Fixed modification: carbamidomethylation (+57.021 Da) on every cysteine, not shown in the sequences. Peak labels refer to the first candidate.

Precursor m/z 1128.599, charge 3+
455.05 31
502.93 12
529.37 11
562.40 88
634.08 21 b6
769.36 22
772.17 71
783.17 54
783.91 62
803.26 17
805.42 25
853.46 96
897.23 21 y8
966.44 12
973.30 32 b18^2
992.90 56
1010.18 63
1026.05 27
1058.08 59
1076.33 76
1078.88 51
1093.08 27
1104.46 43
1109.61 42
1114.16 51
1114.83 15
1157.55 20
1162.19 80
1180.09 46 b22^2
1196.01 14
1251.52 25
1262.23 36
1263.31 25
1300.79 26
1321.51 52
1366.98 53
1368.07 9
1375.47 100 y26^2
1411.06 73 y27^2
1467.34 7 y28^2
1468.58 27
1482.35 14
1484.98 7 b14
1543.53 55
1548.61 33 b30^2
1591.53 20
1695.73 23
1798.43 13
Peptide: TYNAIAPEGLNLLNADQFVLNSGANPDGIILR
How sure: 90%
Next best: nothing close
PTMs: none | Matched intensity: 18% | Bonds covered: 8 of 31 | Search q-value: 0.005 | Protein match: D-3-phosphoglycerate dehydrogenase (C8U37_105167, A0A2T5IN82) | Protein positions: 6-37 | Protein's organism: Trichococcus patagoniensis

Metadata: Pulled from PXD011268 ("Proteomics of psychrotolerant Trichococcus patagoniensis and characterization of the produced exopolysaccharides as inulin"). Species: Trichococcus patagoniensis. Recorded for this sample: strain: DSM 18806T; material: cells; treatment: growth at 30 °C; extract: French press lysate, in-gel tryptic digest; fraction: gel slice b. For digestion, trypsin was used. Setup: LTQ Orbitrap, CID. Expect fragment mass errors of up to 0.5 m/z.